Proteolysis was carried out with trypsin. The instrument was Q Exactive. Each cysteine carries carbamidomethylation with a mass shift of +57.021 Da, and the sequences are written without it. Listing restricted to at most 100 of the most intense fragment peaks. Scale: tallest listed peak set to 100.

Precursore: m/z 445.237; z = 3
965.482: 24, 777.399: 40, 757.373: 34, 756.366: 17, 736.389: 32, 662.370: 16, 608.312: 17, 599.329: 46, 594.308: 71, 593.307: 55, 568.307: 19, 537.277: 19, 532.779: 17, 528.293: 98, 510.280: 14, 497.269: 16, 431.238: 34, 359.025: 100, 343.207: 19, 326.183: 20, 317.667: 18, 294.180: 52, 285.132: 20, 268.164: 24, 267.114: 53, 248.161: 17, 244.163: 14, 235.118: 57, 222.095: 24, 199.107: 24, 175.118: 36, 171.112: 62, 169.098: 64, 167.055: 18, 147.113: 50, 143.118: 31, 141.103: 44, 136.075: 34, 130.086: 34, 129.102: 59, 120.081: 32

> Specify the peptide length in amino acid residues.
It contains 12 residues.

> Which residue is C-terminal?
Lysine, i.e. K.

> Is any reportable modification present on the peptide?
No.

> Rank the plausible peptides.
  TPAVTQHAPHFK: very strong, 99%

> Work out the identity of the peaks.
ion	m/z
imm(F)	120.08
y1-H2O	129.10
y1-NH3	130.09
internal-PA-CO	141.10
y1	147.11
internal-PA	169.10
a2	171.11
b2	199.11
internal-PH	235.12
internal-PAV	268.16
internal-HF	285.13
y2	294.18
y3	431.24
internal-PAVTQ	497.27
y4-H2O	510.28
y4	528.29
y9²⁺	532.78
y10²⁺	568.31
b11²⁺	594.31
y5	599.33
y11-NH3²⁺	608.31
y6	736.39
y8	965.48

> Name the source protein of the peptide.
Thioredoxin-dependent peroxide reductase, mitochondrial (Prdx3, Q9Z0V6), residues 63 to 74.

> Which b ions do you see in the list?
b2 and b11.

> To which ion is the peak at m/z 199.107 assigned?
At m/z 199.107 the ion is b2, which denotes the first 2 residues (TP), charge 1+.

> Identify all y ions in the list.
y1, y2, y3, y4, y5, y6, y8, y9 and y10.